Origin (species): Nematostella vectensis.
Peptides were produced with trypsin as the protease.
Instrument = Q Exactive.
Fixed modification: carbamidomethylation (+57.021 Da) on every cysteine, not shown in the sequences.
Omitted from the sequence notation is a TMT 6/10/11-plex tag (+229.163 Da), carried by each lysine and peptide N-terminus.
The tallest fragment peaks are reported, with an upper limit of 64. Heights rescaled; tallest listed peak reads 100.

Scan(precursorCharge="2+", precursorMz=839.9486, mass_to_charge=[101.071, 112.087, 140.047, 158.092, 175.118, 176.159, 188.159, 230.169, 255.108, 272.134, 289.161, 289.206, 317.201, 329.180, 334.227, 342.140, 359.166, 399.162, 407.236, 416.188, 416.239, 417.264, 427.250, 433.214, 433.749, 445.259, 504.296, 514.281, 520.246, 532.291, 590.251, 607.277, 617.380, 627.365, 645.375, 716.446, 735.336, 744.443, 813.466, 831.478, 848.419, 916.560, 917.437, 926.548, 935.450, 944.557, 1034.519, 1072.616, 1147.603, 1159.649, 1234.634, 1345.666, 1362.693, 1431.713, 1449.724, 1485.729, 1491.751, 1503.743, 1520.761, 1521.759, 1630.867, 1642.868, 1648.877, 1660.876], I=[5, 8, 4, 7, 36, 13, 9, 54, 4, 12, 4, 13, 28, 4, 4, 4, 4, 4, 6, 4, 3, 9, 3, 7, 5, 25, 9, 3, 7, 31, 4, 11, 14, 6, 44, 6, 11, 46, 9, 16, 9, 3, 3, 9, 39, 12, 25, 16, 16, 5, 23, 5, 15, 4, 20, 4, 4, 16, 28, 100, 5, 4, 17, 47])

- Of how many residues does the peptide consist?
  14 residues in total.

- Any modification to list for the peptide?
  No.

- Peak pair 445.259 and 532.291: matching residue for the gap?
  A gap of 87.032 fits serine (S), residue mass 87.032.

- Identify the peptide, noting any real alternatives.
  SQSLVSLQSSGSNR, probability 99%

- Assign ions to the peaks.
  230.169 intact tag, 744.443 b5, 645.375 b4, 935.450 y9, 175.118 y1, 532.291 b3, 317.201 b1, 445.259 b2, 1034.519 y10, 1234.634 y12, 831.478 b6, 1072.616 b8, 1147.603 y11, 1362.693 y13, 617.380 a4, 289.206 a1, 944.557 b7, 272.134 y2-NH3, 607.277 y6, 735.336 y7, 926.548 b7-H2O, 848.419 y8, 504.296 a3, 417.264 a2, 813.466 b6-H2O, 112.087 immonium R-NH3, 520.246 y5, 158.092 y1-NH3, 433.214 y4, 627.365 b4-H2O, 716.446 a5, 1159.649 b9, 1345.666 y13-NH3, 101.071 immonium Q, 329.180 QSL internal, 590.251 y6-NH3, 359.166 y3-NH3, 416.188 y4-NH3, 289.161 y2, 916.560 a7, 427.250 b2-H2O, 514.281 b3-H2O, 917.437 y9-H2O

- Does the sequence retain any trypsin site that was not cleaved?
  None.